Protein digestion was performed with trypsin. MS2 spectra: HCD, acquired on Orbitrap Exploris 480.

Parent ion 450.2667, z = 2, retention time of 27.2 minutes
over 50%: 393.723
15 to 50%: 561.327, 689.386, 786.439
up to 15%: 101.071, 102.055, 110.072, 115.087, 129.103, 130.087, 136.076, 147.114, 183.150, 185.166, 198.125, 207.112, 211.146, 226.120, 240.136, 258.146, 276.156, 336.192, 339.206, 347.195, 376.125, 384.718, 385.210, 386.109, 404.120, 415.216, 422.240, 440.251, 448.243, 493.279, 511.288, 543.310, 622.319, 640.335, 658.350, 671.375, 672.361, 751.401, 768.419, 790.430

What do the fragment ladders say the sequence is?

The precursor appears at m/z 450.2667 with charge 2+; its neutral mass is 898.519 Da.

y ions, from the C-terminus, starting at water plus a proton (19.018):
y1 147.114: +128.096 = K
y2 276.156: +129.042 = E
y3 347.195: +71.039 = A
y4 448.243: +101.048 = T
y5 561.327: +113.084 = L/I
y6 689.386: +128.059 = Q
y7 786.439: +97.053 = P
Subtract the last y ion from the whole peptide (MH+): 113.09 = L/I

Starting from a proton (1.007), the b series reads from the N-terminus:
b2 211.146: +210.139 = possibly L/I + P (order not shown)
b3 339.206: +128.060 = Q

Result: IPQLTAEK, 898.512 Da (calculated). These steps cannot tell L from I.

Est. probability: 99%
Matched peaks:
- 393.723: y7++
- 786.439: y7
- 689.386: y6
- 561.327: y5
- 226.120: internal PQ
- 385.210: y7-NH3++
- 147.114: y1
- 129.103: y1-H2O
- 672.361: y6-NH3
- 448.243: y4
- 183.150: a2
- 339.206: b3
- 640.335: internal PQLTAE
- 130.087: y1-NH3
- 211.146: b2
- 671.375: y6-H2O
- 347.195: y3
- 511.288: internal PQLTA
- 198.125: internal PQ-CO
- 440.251: internal PQLT
- 102.055: immonium E
- 336.192: y6-H2O++
- 258.146: y2-H2O
- 276.156: y2
- 384.718: y7-H2O++
- 101.071: immonium Q